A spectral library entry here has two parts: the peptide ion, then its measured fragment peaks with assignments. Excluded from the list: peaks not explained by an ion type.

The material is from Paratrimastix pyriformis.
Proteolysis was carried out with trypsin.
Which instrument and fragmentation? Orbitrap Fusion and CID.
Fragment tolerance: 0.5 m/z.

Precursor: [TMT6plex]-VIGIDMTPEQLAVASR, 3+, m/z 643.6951
BEGIN PEAKS
485.96 = 100 "y9^2"
480.54 = 68 "b7^2"
749.68 = 50 "b12^2"
799.38 = 46 "b13^2"
970.62 = 42 "y9"
714.19 = 40 "b11^2"
834.81 = 35 "b14^2"
959.56 = 34 "b7"
971.71 = 28 "y9+i"
727.42 = 23 "b5 or y7-17"
960.72 = 23 "b7+i"
432.31 = 21 "y4"
503.25 = 20 "y5"
333.21 = 20 "y3"
637.86 = 17 "prec-18^3"
858.45 = 15 "b6"
262.19 = 13 "y2"
859.58 = 9 "b6+i"
699.52 = 8 "a5"
536.31 = 7 "y10^2"
504.20 = 7 "y5+i"
616.30 = 6 "y6"
612.41 = 6 "b4"
433.40 = 4 "y4+i"
END PEAKS
Chance of being right: 99%

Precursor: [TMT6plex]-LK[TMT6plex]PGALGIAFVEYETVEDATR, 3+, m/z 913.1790
BEGIN PEAKS
640.60 = 100 "b9^2"
714.17 = 99 "b10^2"
828.27 = 82 "b12^2"
763.74 = 66 "b11^2"
605.13 = 52 "b8^2"
548.55 = 41 "b7^2"
1212.59 = 34 "y10"
1083.47 = 31 "y9"
974.36 = 30 "b14^2"
1213.63 = 24 "y10+i"
591.04 = 21 "y5"
1311.71 = 21 "y11"
791.34 = 18 "y7"
1458.76 = 17 "y12"
1084.48 = 16 "y9+i"
1139.07 = 16 "b17^2"
700.51 = 13 "b2"
520.03 = 12 "b6^2"
1459.76 = 12 "y12+i"
1312.78 = 11 "y11+i"
1024.83 = 10 "b15^2"
1529.82 = 10 "y13"
792.37 = 10 "y7+i"
690.31 = 10 "y6"
1530.80 = 9 "y13+i"
902.33 = 9 "y8-18"
463.45 = 8 "b5^2"
462.21 = 8 "y4"
1194.63 = 8 "y10-18"
1279.85 = 6 "b9"
1038.74 = 6 "b6"
347.15 = 5 "y3"
1198.31 = 5 "y20^2"
920.34 = 4 "y8"
1095.75 = 4 "b7"
701.39 = 4 "b2+i"
1280.93 = 4 "b9+i"
691.14 = 4 "y6+i"
1208.96 = 4 "b8"
END PEAKS
Chance of being right: 99%

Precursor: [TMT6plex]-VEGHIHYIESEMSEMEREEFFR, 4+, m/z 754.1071
BEGIN PEAKS
1056.87 = 100 "y16^2"
590.14 = 47 "b8^2"
974.81 = 40 "y15^2"
533.52 = 33 "b7^2"
451.89 = 32 "b6^2"
745.83 = 31 "y11^2"
652.24 = 24 "b4"
765.29 = 24 "b5"
853.89 = 20 "y13^2"
304.21 = 16 "y2-18"
654.64 = 13 "b9^2"
1125.00 = 10 "y17^2"
810.39 = 7 "y12^2"
458.14 = 7 "b2"
727.52 = 6 "y5"
END PEAKS
Chance of being right: 99%

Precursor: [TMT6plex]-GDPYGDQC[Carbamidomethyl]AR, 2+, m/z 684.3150
BEGIN PEAKS
966.52 = 100 "y8"
402.17 = 78 "b2"
834.39 = 40 "b6"
534.14 = 38 "y4"
675.42 = 6 "prec-18^2"
516.10 = 5 "y4-18"
662.21 = 4 "b4"
287.22 = 3 "b1"
962.32 = 3 "b7"
403.29 = 3 "b2+i"
1193.46 = 2 "b9"
1122.49 = 2 "b8"
663.28 = 1 "b4+i"
END PEAKS
Chance of being right: 99%

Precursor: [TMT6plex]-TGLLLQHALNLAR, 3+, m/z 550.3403
BEGIN PEAKS
657.34 = 100 "y6"
496.93 = 84 "b7^2"
586.29 = 79 "y5"
532.41 = 76 "b8^2"
614.43 = 76 "b4"
397.80 = 74 "y7^2"
855.49 = 71 "b6"
794.42 = 67 "y7"
544.65 = 62 "prec-18^3"
727.43 = 48 "b5"
473.23 = 25 "y4"
587.36 = 23 "y5+i"
658.42 = 21 "y6+i"
702.56 = 19 "b11^2"
588.84 = 18 "b9^2"
856.63 = 18 "b6+i"
737.94 = 17 "b12^2"
518.39 = 16 "y9^2"
615.43 = 15 "b4+i"
795.54 = 15 "y7+i"
922.55 = 12 "y8"
364.31 = 11 "b5^2"
175.13 = 7 "y1"
359.28 = 7 "y3"
461.88 = 7 "y8^2"
574.90 = 4 "y10^2"
699.42 = 4 "a5"
388.28 = 4 "b2"
246.20 = 3 "y2"
END PEAKS
Chance of being right: 99%